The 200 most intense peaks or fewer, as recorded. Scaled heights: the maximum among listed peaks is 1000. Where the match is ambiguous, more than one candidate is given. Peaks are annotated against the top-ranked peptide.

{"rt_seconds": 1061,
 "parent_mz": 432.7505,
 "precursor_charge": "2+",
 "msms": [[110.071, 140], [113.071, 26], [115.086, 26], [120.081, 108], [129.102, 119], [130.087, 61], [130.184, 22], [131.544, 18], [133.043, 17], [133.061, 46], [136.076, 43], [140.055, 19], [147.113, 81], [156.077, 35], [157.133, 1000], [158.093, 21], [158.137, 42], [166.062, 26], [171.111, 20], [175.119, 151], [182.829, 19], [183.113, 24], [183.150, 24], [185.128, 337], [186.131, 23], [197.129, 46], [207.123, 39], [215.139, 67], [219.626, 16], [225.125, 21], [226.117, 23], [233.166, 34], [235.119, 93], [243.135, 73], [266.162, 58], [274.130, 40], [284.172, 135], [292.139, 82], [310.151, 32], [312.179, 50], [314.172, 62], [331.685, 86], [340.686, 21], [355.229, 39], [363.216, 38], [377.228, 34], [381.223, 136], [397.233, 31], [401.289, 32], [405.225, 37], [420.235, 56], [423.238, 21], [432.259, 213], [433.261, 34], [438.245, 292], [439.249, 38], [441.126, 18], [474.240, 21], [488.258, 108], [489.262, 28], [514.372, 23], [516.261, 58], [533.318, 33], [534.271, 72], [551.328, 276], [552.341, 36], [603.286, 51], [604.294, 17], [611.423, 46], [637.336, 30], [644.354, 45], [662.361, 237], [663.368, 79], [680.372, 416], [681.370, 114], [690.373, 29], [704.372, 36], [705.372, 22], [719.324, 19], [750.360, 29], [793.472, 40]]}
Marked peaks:
147.113 y1 +K
284.172 y2 +H
381.223 y3 +P
438.245 y4 +G
219.626 y4²⁺
551.328 y5 +L
680.372 y6 +E
340.686 y6²⁺
397.233 y7²⁺ +L
185.128 b2 +AL
314.172 b3 +E
129.102 y1-H2O
130.087 y1-NH3
266.162 y2-H2O
363.216 y3-H2O
420.235 y4-H2O
662.361 y6-H2O
331.685 y6-H2O²⁺
157.133 a2
171.111 LG internal
207.123 PH-CO internal
215.139 LE-CO internal
225.125 LE-H2O internal
235.119 PH internal
243.135 LE internal
292.139 GPH internal
405.225 LGPH internal
110.071 imm. H
158.137 a2 iso1
186.131 b2 iso1
439.249 y4 iso1
663.368 y6-H2O iso1
681.370 y6 iso1
Likeliest peptide: ALELGPHK
Conf.: firm
Also possible: none
Modifications: none; Formula: C39H65N11O11; Calculated monoisotopic mass: 863.4865 Da; Intensity explained: 69%; Peptide ends: one end was not made by the enzyme

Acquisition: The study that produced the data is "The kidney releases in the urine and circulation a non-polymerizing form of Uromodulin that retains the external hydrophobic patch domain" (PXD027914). In terms of species, the sample is from Homo sapiens. Sample details: material: urine; method: Orbitrap Exploris 480, FAIMS 3 compensation voltages, 180 min gradient. Digested with trypsin. The peptide ions were fragmented by HCD.